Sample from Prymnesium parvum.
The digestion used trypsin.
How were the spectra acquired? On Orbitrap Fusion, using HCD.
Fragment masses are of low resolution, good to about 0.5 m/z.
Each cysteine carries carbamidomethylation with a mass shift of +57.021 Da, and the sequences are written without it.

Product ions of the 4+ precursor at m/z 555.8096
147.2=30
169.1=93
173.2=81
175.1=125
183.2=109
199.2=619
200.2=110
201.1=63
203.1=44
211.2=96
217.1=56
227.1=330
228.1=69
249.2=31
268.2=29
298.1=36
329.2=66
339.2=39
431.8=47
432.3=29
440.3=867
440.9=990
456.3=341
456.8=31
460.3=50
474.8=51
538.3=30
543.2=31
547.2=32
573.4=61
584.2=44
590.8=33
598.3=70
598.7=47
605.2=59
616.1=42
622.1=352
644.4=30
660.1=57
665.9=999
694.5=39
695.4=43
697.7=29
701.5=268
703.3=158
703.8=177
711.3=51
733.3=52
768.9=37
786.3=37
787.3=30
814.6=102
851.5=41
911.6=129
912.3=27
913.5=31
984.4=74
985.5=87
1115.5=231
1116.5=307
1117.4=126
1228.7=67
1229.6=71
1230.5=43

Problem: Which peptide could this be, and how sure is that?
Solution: ILMATNRPDTLDPALLRPGR (very strong)

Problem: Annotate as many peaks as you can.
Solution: 175.1 [y1], 329.2 [y3], 598.3 [y5], 440.3 [y8 2+], 622.1 [y17 3+], 703.3 [y19 3+], 227.1 [b2], 644.4 [b6], 694.5 [y6-NH3], 199.2 [a2]

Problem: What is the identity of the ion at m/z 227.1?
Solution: m/z 227.1 = b2; the first 2 residues (IL), charge 1+.

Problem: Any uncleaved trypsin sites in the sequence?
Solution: Count: 0.